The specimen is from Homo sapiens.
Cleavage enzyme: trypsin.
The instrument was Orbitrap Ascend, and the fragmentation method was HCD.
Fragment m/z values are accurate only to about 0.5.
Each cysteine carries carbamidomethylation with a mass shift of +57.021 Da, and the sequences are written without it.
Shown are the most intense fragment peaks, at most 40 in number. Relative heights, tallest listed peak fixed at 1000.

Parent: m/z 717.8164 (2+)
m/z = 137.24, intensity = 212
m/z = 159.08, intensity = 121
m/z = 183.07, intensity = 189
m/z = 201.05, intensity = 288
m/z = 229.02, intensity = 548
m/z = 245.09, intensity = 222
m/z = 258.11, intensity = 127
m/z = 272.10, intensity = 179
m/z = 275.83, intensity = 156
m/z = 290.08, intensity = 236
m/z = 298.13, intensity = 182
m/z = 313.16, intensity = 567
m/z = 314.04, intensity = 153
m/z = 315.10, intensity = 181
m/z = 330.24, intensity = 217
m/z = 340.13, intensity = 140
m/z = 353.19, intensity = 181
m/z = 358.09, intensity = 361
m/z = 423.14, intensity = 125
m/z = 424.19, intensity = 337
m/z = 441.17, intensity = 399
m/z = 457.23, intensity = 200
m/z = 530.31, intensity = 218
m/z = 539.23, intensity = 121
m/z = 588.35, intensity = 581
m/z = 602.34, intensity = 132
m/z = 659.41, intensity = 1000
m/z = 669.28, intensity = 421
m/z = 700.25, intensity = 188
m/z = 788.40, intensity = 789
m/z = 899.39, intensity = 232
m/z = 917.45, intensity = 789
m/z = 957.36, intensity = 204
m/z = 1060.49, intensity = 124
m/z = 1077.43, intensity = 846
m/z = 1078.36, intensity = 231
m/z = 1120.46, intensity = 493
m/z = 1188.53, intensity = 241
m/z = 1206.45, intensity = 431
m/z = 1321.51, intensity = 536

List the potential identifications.
  LDECEEAFQGTK(+8.01) - 99%

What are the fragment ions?
201.05: a2 | 229.02: b2 | 313.16: y3 | 330.24: y6 2+ or a3 | 340.13: b3-H2O | 358.09: b3 | 423.14: y4-H2O | 424.19: y4-NH3 | 441.17: y4 | 530.31: y9-H2O 2+ | 539.23: y9 2+ | 588.35: y5 | 659.41: y6 | 788.40: y7 | 899.39: y8-H2O | 917.45: y8 | 1060.49: y9-NH3 | 1077.43: y9 | 1078.36: y9 M+1 | 1188.53: y10-H2O | 1206.45: y10 | 1321.51: y11